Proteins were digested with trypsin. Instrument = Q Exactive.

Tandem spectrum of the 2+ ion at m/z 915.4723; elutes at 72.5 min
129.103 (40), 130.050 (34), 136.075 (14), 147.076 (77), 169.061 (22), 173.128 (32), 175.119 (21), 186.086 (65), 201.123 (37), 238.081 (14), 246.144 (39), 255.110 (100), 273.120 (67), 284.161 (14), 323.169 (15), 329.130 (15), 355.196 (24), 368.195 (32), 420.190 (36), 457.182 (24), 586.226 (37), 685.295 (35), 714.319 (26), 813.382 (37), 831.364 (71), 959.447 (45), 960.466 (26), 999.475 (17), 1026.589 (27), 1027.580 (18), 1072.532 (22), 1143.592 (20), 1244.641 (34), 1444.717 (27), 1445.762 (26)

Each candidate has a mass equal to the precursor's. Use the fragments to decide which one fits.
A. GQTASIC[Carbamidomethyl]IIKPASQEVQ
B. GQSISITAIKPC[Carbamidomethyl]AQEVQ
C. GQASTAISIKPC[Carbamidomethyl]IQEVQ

Answer: B
Matches (b and y ions) = 3 for A, 9 for B and 3 for C.

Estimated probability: 99%
Assignments: 147.08 y1, 246.14 y2, 831.36 y7, 959.45 y8, 1072.53 y9, 1143.59 y10, 1244.64 y11, 186.09 b2, 273.12 b3, 130.05 y1-NH3, 169.06 b2-NH3, 255.11 b3-H2O, 368.20 b4-H2O, 173.13 internal SI-CO, 201.12 internal SI, 457.18 internal PC[Carbamidomethyl]AQ, 586.23 internal PC[Carbamidomethyl]AQE, 685.30 internal PC[Carbamidomethyl]AQEV